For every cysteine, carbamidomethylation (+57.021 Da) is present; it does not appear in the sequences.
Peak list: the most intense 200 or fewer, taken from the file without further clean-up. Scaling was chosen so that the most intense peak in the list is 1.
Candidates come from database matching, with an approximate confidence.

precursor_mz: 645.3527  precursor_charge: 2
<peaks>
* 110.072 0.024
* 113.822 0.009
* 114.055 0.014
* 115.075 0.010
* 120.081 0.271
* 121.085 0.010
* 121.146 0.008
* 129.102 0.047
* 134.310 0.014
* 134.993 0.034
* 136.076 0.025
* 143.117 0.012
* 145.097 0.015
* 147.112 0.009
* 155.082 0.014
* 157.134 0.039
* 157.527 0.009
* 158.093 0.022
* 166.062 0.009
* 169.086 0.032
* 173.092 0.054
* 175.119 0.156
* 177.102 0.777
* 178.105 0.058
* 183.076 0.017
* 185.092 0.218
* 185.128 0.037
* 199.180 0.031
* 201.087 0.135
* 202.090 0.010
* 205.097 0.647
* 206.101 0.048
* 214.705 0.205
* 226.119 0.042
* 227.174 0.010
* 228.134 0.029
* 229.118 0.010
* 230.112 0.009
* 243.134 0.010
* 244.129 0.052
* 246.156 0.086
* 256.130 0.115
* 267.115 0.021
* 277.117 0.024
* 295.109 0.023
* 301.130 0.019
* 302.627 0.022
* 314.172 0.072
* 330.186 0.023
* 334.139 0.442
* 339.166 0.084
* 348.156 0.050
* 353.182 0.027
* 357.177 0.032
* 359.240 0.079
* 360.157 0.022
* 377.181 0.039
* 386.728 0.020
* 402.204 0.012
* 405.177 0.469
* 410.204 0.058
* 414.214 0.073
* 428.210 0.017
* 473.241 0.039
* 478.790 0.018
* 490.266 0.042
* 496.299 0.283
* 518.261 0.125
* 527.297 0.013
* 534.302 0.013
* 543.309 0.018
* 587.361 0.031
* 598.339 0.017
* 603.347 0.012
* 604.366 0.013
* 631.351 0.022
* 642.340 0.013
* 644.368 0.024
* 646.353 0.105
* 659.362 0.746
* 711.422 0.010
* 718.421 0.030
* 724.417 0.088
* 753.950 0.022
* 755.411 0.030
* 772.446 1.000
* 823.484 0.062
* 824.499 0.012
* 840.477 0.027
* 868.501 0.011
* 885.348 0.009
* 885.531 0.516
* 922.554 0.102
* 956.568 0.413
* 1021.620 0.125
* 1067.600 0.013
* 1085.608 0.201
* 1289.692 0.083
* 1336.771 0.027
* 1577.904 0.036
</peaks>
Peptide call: GFEAIIYHIAR
ID confidence: confident, 99%
Modifications: none | Molecular formula: C61H92N16O15 | Mass error: -1.5 ppm | Backbone bonds with an ion: 9 of 10 | Source protein: Amine oxidase domain-containing protein (BRADI_3g20677v3, A0A0Q3I6A4) | Location: 218-228 | Species: Brachypodium distachyon | Measured neutral mass: 1288.691 Da | Residues whose order the peaks leave open: G1-F2
Fragment assignments:
- Imm-H, 110.072
- Imm-F, 120.081
- Imm-F isotope, 121.085
- Imm-Y, 136.076
- AI-CO internal, 157.134
- y(1)-NH3, 158.093
- EA-CO internal, 173.092
- y(1), 175.119
- a(2), 177.102
- a(2) isotope, 178.105
- EA-H2O internal, 183.076
- AI internal, 185.128
- II-CO internal, 199.180
- EA internal, 201.087
- EA internal isotope, 202.090
- b(2), 205.097
- b(2) isotope, 206.101
- II internal, 227.174
- y(2), 246.156
- FE internal, 277.117
- YH internal, 301.130
- EAI internal, 314.172
- y(5)++, 330.186
- b(3), 334.139
- FEA internal, 348.156
- y(3), 359.240
- a(4), 377.181
- y(6)++, 386.728
- b(4), 405.177
- IYH internal, 414.214
- y(8)++, 478.790
- a(5), 490.266
- y(4), 496.299
- b(5), 518.261
- IIYH internal, 527.297
- y(9)-H2O++, 534.302
- y(9)++, 543.309
- a(6), 603.347
- b(6), 631.351
- y(5)-NH3, 642.340
- y(5), 659.362
- y(6), 772.446
- y(7)-NH3, 868.501
- y(7), 885.531
- y(8), 956.568
- y(9)-H2O, 1067.600
- y(9), 1085.608
- precursor, 1289.692

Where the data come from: The sample analysed here came from Brachypodium distachyon. Conditions of this sample: material: leaf; health: healthy; extract: co-immunoprecipitation eluate, in-gel trypsin digest. Digest: trypsin. The spectra were recorded on Q Exactive HF. Note that fragments of known charge are reported as if singly charged.